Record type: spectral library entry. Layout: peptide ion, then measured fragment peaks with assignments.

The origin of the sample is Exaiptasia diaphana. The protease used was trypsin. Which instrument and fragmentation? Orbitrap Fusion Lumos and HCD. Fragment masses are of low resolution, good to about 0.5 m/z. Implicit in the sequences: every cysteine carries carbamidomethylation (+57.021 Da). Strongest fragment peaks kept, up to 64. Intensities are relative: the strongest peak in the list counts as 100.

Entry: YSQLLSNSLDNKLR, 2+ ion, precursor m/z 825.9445
(120.09 35%)
(129.11 44%)
(130.13 12%)
(133.10 19%)
(136.09 50%)
(147.09 19%)
(175.14 35%) y1
(183.14 13%)
(184.09 15%)
(185.13 12%)
(199.16 21%)
(200.14 13%)
(202.14 31%)
(216.17 16%)
(227.11 29%)
(233.15 18%) b2-H2O
(244.19 12%)
(249.14 21%)
(272.19 23%)
(277.16 12%)
(288.24 12%) y2
(314.23 17%)
(329.27 20%)
(331.22 23%)
(349.19 14%)
(355.20 12%)
(361.22 25%) b3-H2O
(379.27 27%) b3
(391.22 13%)
(397.24 15%)
(416.28 13%) y3
(421.29 13%)
(441.41 20%)
(492.27 14%) b4
(530.41 25%) y4
(611.39 13%)
(628.30 13%)
(645.49 15%) y5
(687.50 18%)
(701.22 12%) y12 2+
(732.55 13%)
(773.01 14%)
(808.51 20%)
(845.59 18%) y7
(860.52 12%)
(864.42 14%)
(881.43 71%)
(882.42 37%)
(958.50 32%)
(959.53 60%) y8
(960.51 27%) y8 M+1
(967.66 22%)
(1029.62 16%) y9-NH3
(1046.62 100%) y9
(1047.63 39%) y9 M+1
(1141.63 68%)
(1142.61 52%)
(1143.66 19%)
(1146.47 12%)
(1147.62 17%)
(1159.71 65%) y10
(1160.66 31%) y10 M+1
(1272.81 21%) y11
(1273.71 16%) y11 M+1
ID confidence: high, 99%

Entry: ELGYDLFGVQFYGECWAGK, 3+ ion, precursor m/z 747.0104
(120.12 96%) immonium F
(129.13 38%) y1-H2O
(130.13 25%)
(136.14 88%) immonium Y
(147.17 17%) y1
(159.05 19%) immonium W
(187.16 17%) y2-NH3
(197.18 16%)
(199.17 17%)
(201.15 27%)
(204.18 35%) y2
(215.18 37%) a2
(228.21 15%)
(229.13 15%)
(243.23 19%) b2
(275.17 29%) y3
(283.22 15%)
(285.18 15%)
(294.20 15%)
(300.17 19%) b3
(336.19 22%)
(347.13 21%)
(383.26 20%)
(401.37 16%)
(417.22 26%)
(418.27 16%)
(433.29 15%)
(443.17 23%)
(454.35 17%)
(461.32 28%) y4
(486.40 17%)
(504.32 17%)
(539.41 25%)
(560.29 48%) b5-H2O
(561.32 21%) b5-H2O M+1
(604.20 15%)
(614.51 20%) y10-H2O 2+
(615.37 16%)
(621.45 33%) y5
(622.43 17%) y5 M+1
(650.36 18%)
(673.42 27%)
(686.47 17%)
(691.42 20%) b6
(718.44 15%)
(728.41 18%)
(729.45 29%)
(737.56 19%)
(750.40 15%) y6
(789.44 15%) y7-H2O
(807.44 100%) y7
(808.42 42%) y7 M+1
(838.48 15%) b7
(877.50 17%) b8-H2O
(895.49 27%) b8
(970.47 70%) y8
(971.48 40%) y8 M+1
(994.58 16%) b9
(1021.58 20%)
(1092.61 15%)
(1117.55 58%) y9
(1118.52 37%) y9 M+1
(1119.50 14%)
(1229.52 15%)
ID confidence: high, 99%

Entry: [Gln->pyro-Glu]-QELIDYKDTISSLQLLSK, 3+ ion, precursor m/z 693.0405
(120.10 74%)
(129.16 43%) y1-H2O
(130.10 31%)
(136.13 34%) immonium Y
(147.06 22%) y1
(173.10 29%)
(175.12 27%)
(183.21 24%)
(185.11 26%)
(187.09 20%)
(199.15 27%)
(201.16 38%)
(234.14 28%) y2
(244.17 27%)
(245.13 23%)
(324.27 28%)
(341.15 22%)
(342.18 22%)
(354.19 21%) b3
(371.31 21%)
(439.25 27%) a4 or y12-H2O 3+
(460.31 29%) y4
(476.45 19%)
(508.25 21%)
(522.36 23%)
(545.42 20%) b9 2+ or y10 2+
(559.48 20%)
(566.38 20%)
(571.37 20%) y5-NH3
(572.34 24%)
(579.55 20%)
(580.47 20%)
(582.33 34%) b5
(588.33 39%) y5
(601.51 21%)
(604.36 20%)
(621.24 27%)
(623.45 23%)
(629.34 20%)
(639.40 21%)
(645.48 21%) b11 2+
(672.58 19%)
(675.46 27%)
(676.43 22%)
(679.36 22%)
(684.42 26%) y6-NH3
(701.49 33%) y6
(708.36 20%)
(739.51 20%)
(745.44 21%) b6 or b13 2+
(749.30 20%)
(788.56 45%) y7
(805.66 30%) y14 2+
(806.55 25%)
(860.62 20%)
(862.64 24%) y15 2+
(875.54 100%) y8
(876.53 48%) y8 M+1
(877.47 25%)
(903.52 20%)
(988.58 35%) y9
(1071.48 40%) b9-H2O
(1089.59 40%) y10 or b9
(1090.54 34%)
ID confidence: high, 99%

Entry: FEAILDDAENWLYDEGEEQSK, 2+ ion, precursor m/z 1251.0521
(120.15 19%)
(126.10 13%)
(129.17 8%) y1-H2O
(138.08 7%)
(147.22 7%) y1
(157.10 9%)
(185.16 10%)
(199.18 7%)
(201.15 9%)
(204.12 11%)
(234.23 12%) y2
(249.22 18%) a2
(277.21 68%) b2
(278.17 10%)
(293.14 8%)
(314.23 11%)
(344.20 13%) y3-H2O
(345.21 13%) y3-NH3
(348.21 100%) b3
(349.19 18%)
(362.26 12%) y3
(413.23 8%)
(415.19 9%)
(416.28 10%)
(431.19 8%)
(433.31 26%) a4
(461.24 25%) b4
(462.21 9%) b4 M+1
(473.35 12%) y4-H2O
(491.29 16%) y4
(546.32 8%) a5
(578.23 8%)
(620.37 10%) y5
(659.34 8%) y6-H2O
(677.35 37%) y6
(678.31 15%) y6 M+1
(689.40 8%) b6
(786.46 7%) b7-H2O
(788.38 15%) y7-H2O
(789.39 8%)
(804.41 8%) b7
(806.37 39%) y7
(807.42 15%) y7 M+1
(827.31 11%)
(844.45 7%)
(875.46 9%) b8
(903.34 7%) y8-H2O
(921.41 57%) y8
(922.47 26%) y8 M+1
(939.51 7%)
(940.53 9%)
(957.56 8%)
(958.58 8%)
(1066.47 10%) y9-H2O
(1067.45 8%)
(1084.50 69%) y9
(1085.47 37%) y9 M+1
(1086.48 9%)
(1197.58 45%) y10
(1198.58 27%) y10 M+1
(1199.56 9%)
(1383.65 14%) y11
(1384.61 9%) y11 M+1
(1497.67 8%) y12
ID confidence: high, 99%

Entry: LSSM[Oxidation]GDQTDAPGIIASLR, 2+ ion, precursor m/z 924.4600
(120.10 5%)
(129.11 8%)
(136.04 8%)
(155.06 8%)
(159.03 6%)
(171.09 6%)
(175.10 13%) y1
(185.16 7%)
(201.11 6%) b2
(213.20 6%)
(230.08 14%)
(235.15 7%)
(244.19 7%)
(258.15 5%)
(270.13 9%) b3-H2O
(288.21 10%) b3 or y2
(311.09 10%)
(325.24 5%)
(343.20 7%)
(375.22 13%) y3
(407.14 9%) a4
(417.19 7%) b4-H2O
(424.23 7%)
(446.35 23%) y4
(447.37 5%) y4 M+1
(459.30 6%)
(543.28 6%)
(558.29 6%)
(559.38 34%) y5
(560.41 7%) y5 M+1
(589.38 6%) b6-H2O
(671.43 5%)
(673.44 6%)
(699.22 5%)
(729.55 9%) y7
(809.36 6%)
(826.59 100%) y8
(827.57 34%) y8 M+1
(839.66 5%)
(853.53 8%)
(855.49 6%)
(884.48 6%)
(892.63 7%)
(897.64 51%) y9
(898.62 23%) y9 M+1
(906.70 5%)
(917.54 7%)
(918.51 6%)
(1012.65 32%) y10
(1013.68 18%) y10 M+1
(1016.51 5%)
(1022.47 5%) b10
(1113.67 45%) y11
(1114.71 28%) y11 M+1
(1130.62 6%)
(1131.55 6%)
(1223.75 6%) y12-H2O
(1224.67 16%) y12-NH3
(1241.77 21%) y12
(1242.75 11%) y12 M+1
(1356.77 9%) y13
(1357.72 5%) y13 M+1
(1413.82 18%) y14
(1414.83 9%) y14 M+1
ID confidence: high, 99%